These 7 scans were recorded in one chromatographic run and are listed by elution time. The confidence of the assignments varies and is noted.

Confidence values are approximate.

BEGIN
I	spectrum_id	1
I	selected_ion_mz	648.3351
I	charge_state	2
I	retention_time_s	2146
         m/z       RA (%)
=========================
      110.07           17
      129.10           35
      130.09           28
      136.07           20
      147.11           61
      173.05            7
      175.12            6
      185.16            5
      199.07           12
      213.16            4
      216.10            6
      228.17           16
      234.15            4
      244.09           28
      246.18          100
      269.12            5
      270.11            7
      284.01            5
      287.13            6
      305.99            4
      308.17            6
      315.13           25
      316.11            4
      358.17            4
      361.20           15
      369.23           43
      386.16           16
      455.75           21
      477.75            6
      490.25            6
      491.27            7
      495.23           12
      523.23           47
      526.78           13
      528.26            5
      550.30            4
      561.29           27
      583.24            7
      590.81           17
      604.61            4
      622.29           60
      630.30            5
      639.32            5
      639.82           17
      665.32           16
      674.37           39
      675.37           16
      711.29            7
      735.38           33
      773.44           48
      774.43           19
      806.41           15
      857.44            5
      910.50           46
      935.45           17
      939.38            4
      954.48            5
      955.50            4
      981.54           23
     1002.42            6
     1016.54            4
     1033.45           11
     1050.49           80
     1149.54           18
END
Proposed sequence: N(deam)GAAAHVIAEDVK 99%
Source protein: DNA-directed RNA polymerase II subunit RPB1 (POLR2A, P24928)
Precursor neutral mass: 1294.656 Da
Peak assignments: 147.11 (y1) | 246.18 (y2) | 361.20 (y3) | 490.25 (y4) | 561.29 (y5) | 674.37 (y6) | 773.44 (y7) | 910.50 (y8) | 455.75 (y8++) | 981.54 (y9) | 491.27 (y9++) | 526.78 (y10++) | 590.81 (y12++) | 173.05 (b2) | 244.09 (b3) | 315.13 (b4) | 386.16 (b5) | 523.23 (b6) | 622.29 (b7) | 735.38 (b8) | 806.41 (b9) | 935.45 (b10) | 1050.49 (b11) | 1149.54 (b12) | 129.10 (y1-H2O) | 130.09 (y1-NH3) | 228.17 (y2-H2O) | 1033.45 (b11-NH3) | 216.10 (a3) | 287.13 (a4) | 358.17 (a5) | 639.32 (precursor-H2O++) | 639.82 (precursor-NH3++) | 308.17 (AHV internal) | 110.07 (imm H)

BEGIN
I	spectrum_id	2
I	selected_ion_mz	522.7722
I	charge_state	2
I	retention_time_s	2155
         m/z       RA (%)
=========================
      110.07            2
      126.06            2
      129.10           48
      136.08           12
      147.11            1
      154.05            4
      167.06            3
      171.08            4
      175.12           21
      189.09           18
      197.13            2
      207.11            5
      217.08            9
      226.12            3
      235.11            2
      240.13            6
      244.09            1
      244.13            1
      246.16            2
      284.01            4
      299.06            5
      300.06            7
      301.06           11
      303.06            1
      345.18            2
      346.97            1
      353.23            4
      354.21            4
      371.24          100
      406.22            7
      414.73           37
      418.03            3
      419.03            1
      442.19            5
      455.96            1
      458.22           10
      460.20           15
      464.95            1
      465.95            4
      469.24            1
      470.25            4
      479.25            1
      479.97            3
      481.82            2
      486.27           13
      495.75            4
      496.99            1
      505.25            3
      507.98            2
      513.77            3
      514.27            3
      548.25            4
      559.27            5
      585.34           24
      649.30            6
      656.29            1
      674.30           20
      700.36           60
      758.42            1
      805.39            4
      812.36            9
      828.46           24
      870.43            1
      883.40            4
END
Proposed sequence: SEKDVDPVR 99%
Source protein: DNA-directed RNA polymerase II subunit RPB1 (POLR2A, P24928)
Precursor neutral mass: 1043.530 Da
Peak assignments: 175.12 (y1) | 371.24 (y3) | 486.27 (y4) | 585.34 (y5) | 700.36 (y6) | 828.46 (y7) | 414.73 (y7++) | 217.08 (b2) | 345.18 (b3) | 460.20 (b4) | 559.27 (b5) | 674.30 (b6) | 353.23 (y3-H2O) | 354.21 (y3-NH3) | 469.24 (y4-NH3) | 406.22 (y7-NH3++) | 470.25 (y8-H2O++) | 442.19 (b4-H2O) | 656.29 (b6-H2O) | 189.09 (a2) | 513.77 (precursor-H2O++) | 197.13 (PV internal) | 244.13 (KD internal) | 458.22 (KDVD internal) | 514.27 (precursor-H2O++ iso1)

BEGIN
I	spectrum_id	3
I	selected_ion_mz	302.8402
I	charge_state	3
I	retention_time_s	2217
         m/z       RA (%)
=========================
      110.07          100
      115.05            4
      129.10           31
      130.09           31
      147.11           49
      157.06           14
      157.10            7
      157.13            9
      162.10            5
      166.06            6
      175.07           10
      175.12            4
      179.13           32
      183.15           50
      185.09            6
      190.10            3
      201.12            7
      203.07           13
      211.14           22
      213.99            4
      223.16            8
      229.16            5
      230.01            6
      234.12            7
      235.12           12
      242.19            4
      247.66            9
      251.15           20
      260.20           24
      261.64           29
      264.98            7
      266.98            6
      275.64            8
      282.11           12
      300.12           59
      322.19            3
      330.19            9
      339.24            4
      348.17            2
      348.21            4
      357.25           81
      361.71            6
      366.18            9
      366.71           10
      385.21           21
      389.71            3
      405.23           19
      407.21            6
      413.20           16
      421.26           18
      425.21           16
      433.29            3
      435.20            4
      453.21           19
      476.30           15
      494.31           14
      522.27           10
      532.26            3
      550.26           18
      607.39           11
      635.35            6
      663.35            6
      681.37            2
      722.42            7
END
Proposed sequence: PSDLHPIK 99%
Source protein: DNA-directed RNA polymerase II subunit RPB1 (POLR2A, P24928)
Precursor neutral mass: 905.499 Da
Peak assignments: 147.11 (y1) | 260.20 (y2) | 357.25 (y3) | 179.13 (y3++) | 494.31 (y4) | 247.66 (y4++) | 607.39 (y5) | 722.42 (y6) | 361.71 (y6++) | 405.23 (y7++) | 185.09 (b2) | 300.12 (b3) | 413.20 (b4) | 550.26 (b5) | 275.64 (b5++) | 129.10 (y1-H2O) | 130.09 (y1-NH3) | 242.19 (y2-H2O) | 339.24 (y3-H2O) | 476.30 (y4-H2O) | 282.11 (b3-H2O) | 532.26 (b5-H2O) | 157.10 (a2) | 385.21 (a4) | 522.27 (a5) | 175.07 (SD-CO internal) | 183.15 (PI-CO internal) | 203.07 (SD internal) | 211.14 (PI internal) | 223.16 (LH-CO internal) | 235.12 (HP internal) | 251.15 (LH internal) | 348.21 (LHP internal) | 366.18 (DLH internal) | 453.21 (SDLH internal) | 110.07 (imm H)

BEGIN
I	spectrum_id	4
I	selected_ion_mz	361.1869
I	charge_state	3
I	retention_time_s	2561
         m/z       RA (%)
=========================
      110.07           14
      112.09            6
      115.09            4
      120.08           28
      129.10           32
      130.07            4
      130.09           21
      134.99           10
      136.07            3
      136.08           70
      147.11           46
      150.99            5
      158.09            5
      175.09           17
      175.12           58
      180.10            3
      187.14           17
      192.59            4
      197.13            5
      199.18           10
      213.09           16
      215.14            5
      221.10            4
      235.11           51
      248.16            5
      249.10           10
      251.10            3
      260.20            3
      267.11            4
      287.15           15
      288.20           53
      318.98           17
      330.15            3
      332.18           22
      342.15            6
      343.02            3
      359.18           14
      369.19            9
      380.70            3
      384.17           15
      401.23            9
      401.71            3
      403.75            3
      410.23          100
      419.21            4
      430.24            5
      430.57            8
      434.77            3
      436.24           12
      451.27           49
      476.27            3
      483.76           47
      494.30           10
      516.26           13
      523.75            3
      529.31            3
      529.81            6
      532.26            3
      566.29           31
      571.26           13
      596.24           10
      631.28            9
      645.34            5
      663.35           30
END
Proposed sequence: DFRPDYLR 99%
Source protein: ATP-dependent DNA helicase Q5 (RECQL5, O94762)
Precursor neutral mass: 1080.539 Da
Peak assignments: 175.12 (y1) | 288.20 (y2) | 451.27 (y3) | 566.29 (y4) | 663.35 (y5) | 332.18 (y5++) | 410.23 (y6++) | 483.76 (y7++) | 419.21 (b3) | 516.26 (b4) | 631.28 (b5) | 158.09 (y1-NH3) | 645.34 (y5-H2O) | 401.23 (y6-H2O++) | 401.71 (y6-NH3++) | 235.11 (a2) | 213.09 (PD internal) | 369.19 (RPD internal) | 112.09 (imm R-NH3) | 120.08 (imm F) | 136.08 (imm Y)

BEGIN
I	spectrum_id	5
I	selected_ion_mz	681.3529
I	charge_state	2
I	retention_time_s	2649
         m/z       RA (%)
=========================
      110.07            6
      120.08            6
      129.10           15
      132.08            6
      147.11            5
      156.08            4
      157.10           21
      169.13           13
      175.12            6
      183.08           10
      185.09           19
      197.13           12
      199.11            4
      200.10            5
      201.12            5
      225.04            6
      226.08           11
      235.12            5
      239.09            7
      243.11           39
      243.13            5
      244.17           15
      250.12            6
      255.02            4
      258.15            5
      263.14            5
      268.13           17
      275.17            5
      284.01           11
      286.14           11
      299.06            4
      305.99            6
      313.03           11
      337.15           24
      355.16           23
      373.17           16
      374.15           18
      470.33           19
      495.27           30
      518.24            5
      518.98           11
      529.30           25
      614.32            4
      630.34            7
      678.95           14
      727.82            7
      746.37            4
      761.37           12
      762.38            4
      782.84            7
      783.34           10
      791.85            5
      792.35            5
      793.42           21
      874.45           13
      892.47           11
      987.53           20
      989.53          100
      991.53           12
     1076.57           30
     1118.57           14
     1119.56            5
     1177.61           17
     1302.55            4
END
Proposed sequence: SPTSPVYTPTSPK 99%
Source protein: DNA-directed RNA polymerase II subunit RPB1 (POLR2A, P24928)
Precursor neutral mass: 1360.691 Da
Peak assignments: 147.11 (y1) | 244.17 (y2) | 529.30 (y5) | 630.34 (y6) | 793.42 (y7) | 892.47 (y8) | 989.53 (y9) | 495.27 (y9++) | 1076.57 (y10) | 1177.61 (y11) | 185.09 (b2) | 286.14 (b3) | 373.17 (b4) | 129.10 (y1-H2O) | 268.13 (b3-H2O) | 355.16 (b4-H2O) | 157.10 (a2) | 258.15 (a3) | 169.13 (PV-CO internal) | 197.13 (PV internal) | 199.11 (PT internal) | 263.14 (VY internal)

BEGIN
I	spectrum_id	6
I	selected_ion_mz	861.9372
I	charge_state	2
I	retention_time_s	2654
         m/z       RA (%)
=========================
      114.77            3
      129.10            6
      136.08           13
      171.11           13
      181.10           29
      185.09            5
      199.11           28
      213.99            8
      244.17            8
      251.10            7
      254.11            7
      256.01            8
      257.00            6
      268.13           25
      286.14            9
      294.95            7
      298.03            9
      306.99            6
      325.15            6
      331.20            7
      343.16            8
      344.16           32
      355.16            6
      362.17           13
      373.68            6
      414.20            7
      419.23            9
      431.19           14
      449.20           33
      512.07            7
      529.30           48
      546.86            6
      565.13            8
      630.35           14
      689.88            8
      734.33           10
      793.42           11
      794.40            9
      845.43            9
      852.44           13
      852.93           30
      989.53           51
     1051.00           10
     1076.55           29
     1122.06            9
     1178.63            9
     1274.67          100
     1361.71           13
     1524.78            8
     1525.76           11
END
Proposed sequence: PTYSPTSPVYTPTSPK 99%
Source protein: DNA-directed RNA polymerase II subunit RPB1 (POLR2A, P24928)
Precursor neutral mass: 1721.860 Da
Peak assignments: 244.17 (y2) | 331.20 (y3) | 529.30 (y5) | 630.35 (y6) | 793.42 (y7) | 989.53 (y9) | 1076.55 (y10) | 1274.67 (y12) | 1361.71 (y13) | 1524.78 (y14) | 199.11 (b2) | 362.17 (b3) | 449.20 (b4) | 734.33 (b7) | 129.10 (y1-H2O) | 181.10 (b2-H2O) | 344.16 (b3-H2O) | 431.19 (b4-H2O) | 171.11 (a2) | 852.93 (precursor-H2O++) | 185.09 (SP internal) | 251.10 (YS internal) | 268.13 (SPT-H2O internal) | 286.14 (SPT internal) | 136.08 (imm Y)

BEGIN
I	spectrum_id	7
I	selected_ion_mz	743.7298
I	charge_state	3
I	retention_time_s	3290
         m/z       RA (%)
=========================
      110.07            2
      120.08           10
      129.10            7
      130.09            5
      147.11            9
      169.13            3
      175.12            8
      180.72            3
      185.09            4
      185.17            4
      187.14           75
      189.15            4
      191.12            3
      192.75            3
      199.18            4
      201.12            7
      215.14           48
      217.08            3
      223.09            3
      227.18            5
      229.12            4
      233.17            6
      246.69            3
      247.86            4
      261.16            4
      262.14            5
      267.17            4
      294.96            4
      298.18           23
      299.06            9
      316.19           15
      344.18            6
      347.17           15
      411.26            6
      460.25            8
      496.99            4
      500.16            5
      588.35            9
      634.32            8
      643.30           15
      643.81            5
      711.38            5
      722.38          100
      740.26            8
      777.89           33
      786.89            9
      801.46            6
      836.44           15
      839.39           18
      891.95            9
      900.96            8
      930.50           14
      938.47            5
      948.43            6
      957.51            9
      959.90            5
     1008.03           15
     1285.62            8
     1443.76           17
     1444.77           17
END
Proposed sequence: TITLEVEPSDTIEN(deam)VKAKIQ 55%; else TITLEVEPSDTIENVKAKIQ(deam) 35%
Precursor neutral mass: 2228.168 Da
Peak assignments, taking the likeliest candidate: 1443.76 (y13) | 722.38 (y13++) | 786.89 (y14++) | 836.44 (y15++) | 900.96 (y16++) | 957.51 (y17++) | 1008.03 (y18++) | 215.14 (b2) | 316.19 (b3) | 777.89 (y14-H2O++) | 891.95 (y16-H2O++) | 298.18 (b3-H2O) | 411.26 (b4-H2O) | 187.14 (a2) | 217.08 (DT internal) | 344.18 (TLE internal) | 1444.77 (y13 iso1)

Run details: Sample organism: Homo sapiens. The technique used to fragment the peptides was HCD.